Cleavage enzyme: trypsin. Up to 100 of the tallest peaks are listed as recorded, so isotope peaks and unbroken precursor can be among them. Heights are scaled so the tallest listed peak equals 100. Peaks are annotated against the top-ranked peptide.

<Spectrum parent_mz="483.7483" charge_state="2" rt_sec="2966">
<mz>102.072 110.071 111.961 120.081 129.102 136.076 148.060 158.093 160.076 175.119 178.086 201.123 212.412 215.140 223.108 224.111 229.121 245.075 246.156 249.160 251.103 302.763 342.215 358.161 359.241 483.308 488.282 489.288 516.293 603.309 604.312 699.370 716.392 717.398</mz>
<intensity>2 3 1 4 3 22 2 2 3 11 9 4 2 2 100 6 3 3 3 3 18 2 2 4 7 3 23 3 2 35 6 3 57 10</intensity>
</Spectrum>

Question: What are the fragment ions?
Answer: 223.11 a(2); 716.39 y(6); 603.31 y(5); 488.28 y(4); 136.08 immonium Y; 251.10 b(2); 175.12 y(1); 717.40 y(6) isotope; 359.24 y(3); 604.31 y(5) isotope; 224.11 a(2) isotope; 358.16 int(LDE); 245.08 int(DE); 246.16 y(2); 489.29 y(4) isotope; 699.37 y(6)-NH3; 158.09 y(1)-NH3; 342.22 y(3)-NH3

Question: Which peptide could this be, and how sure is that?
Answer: SYLDELAR
How sure: 0.99

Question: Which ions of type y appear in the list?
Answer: y1, y2, y3, y4, y5 and y6.

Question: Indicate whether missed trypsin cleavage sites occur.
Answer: It has none.